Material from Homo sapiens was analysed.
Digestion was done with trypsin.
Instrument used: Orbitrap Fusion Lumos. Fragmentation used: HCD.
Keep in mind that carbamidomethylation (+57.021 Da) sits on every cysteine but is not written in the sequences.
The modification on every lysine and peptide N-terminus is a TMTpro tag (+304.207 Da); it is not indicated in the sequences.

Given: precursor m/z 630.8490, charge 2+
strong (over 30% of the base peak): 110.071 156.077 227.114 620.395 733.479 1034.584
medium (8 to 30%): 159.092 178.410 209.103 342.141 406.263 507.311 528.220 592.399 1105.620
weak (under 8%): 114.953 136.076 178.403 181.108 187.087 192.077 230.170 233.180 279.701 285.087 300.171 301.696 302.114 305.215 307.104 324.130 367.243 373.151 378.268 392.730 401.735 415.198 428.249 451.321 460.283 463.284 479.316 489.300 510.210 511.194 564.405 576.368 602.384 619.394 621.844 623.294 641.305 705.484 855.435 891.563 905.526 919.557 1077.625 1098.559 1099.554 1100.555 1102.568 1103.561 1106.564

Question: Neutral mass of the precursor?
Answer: First m/z − 1.00728, then × 2: 1259.683 Da.

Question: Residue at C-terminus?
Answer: The residue is histidine (H).

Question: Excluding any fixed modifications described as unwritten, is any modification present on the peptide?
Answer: Nope.

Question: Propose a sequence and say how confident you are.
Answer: TTIIWDAH
Confidence in the match: 99%

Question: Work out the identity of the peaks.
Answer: 156.077 y1, 620.395 b3, 733.479 b4, 1034.584 b6, 227.114 y2, 110.071 H immonium, 507.311 b2, 159.092 W immonium, 342.141 y3, 528.220 y4, 592.399 a3, 1105.620 b7, 209.103 y2-18, 406.263 b1, 602.384 b3-18, 919.557 b5, 302.114 int(WD), 641.305 y5, 705.484 a4, 489.300 b2-18, 415.198 int(IWD), 621.844 parent-18^2, 891.563 a5, 1077.625 a7, 510.210 y4-18, 324.130 y3-18, 305.215 intact tag, 855.435 y7, 373.151 int(WDA), 479.316 a2, 378.268 a1, 300.171 int(IW), 623.294 y5-18

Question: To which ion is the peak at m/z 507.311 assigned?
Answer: m/z 507.311 is b2: the first 2 residues (TT), charge 1+.